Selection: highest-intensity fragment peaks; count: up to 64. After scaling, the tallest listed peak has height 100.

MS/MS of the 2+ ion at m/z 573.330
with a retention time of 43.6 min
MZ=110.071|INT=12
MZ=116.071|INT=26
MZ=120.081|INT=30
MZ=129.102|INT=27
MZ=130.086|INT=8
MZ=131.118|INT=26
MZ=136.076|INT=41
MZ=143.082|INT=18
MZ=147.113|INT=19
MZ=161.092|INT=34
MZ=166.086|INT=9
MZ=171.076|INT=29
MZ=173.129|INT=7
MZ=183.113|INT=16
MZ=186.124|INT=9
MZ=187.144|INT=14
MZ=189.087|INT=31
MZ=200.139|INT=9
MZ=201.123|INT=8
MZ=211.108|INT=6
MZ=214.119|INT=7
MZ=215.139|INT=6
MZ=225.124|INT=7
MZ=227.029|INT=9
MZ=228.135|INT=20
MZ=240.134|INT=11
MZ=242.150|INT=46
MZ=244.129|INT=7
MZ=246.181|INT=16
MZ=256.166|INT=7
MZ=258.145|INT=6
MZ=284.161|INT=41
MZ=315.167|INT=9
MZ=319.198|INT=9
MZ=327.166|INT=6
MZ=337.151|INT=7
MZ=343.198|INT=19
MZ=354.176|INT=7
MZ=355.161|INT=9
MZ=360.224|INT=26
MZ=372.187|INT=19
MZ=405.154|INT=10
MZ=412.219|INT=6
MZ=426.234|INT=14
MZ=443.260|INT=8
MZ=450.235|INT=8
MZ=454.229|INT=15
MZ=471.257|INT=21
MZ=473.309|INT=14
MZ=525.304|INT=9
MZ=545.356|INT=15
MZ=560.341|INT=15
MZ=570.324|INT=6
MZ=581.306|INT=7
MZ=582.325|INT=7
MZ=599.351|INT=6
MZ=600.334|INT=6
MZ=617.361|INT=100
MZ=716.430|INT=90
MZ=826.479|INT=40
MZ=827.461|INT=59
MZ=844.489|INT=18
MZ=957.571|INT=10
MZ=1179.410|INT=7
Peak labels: 147.11 is y1 +K, 246.18 is y2 +V, 360.22 is y3 +N, 473.31 is y4 +L, 560.34 is y5 +S, 617.36 is y6 +G, 716.43 is y7 +V, 844.49 is y8 +Q, 957.57 is y9 +L, 189.09 is b2 +ST, 129.10 is y1-H2O, 130.09 is y1-NH3, 343.20 is y3-NH3, 599.35 is y6-H2O, 600.33 is y6-NH3, 826.48 is y8-H2O, 827.46 is y8-NH3, 171.08 is b2-H2O, 284.16 is b3-H2O, 412.22 is b4-H2O, 161.09 is a2, 173.13 is int. SL-CO, 183.11 is int. SL-H2O, 186.12 is int. NV-CO, 187.14 is int. TL-CO, 200.14 is int. QV-CO, 201.12 is int. SL, 214.12 is int. NV, 215.14 is int. TL, 228.14 is int. QV, 240.13 is int. GSL-H2O, 242.15 is int. LQ, 244.13 is int. VGS, 258.15 is int. GSL, 315.17 is int. SLN, 372.19 is int. QVGS
Candidates:
1) STLQVGSLNVK: secure
Molecular formula: C49H88N14O17; Theoretical neutral mass: 1144.6452 Da; Intensity explained: 70%; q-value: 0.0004; Source protein: Hydroxyacylglutathione hydrolase, mitochondrial (HAGH, Q16775); Taxon: Homo sapiens

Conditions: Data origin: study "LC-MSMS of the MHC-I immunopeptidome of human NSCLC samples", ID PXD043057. The sample originates from Homo sapiens. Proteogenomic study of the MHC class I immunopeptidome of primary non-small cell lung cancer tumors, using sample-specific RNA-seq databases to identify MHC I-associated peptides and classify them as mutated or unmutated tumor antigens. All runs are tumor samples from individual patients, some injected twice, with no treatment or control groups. The sample: material: lung tumor tissue; clinical group: non-small cell lung carcinoma; extract: MHC class I immunoprecipitation (W6/32), eluted peptides. Which protease was used? None; the peptides were measured undigested. Note that the instrument was orbitrap.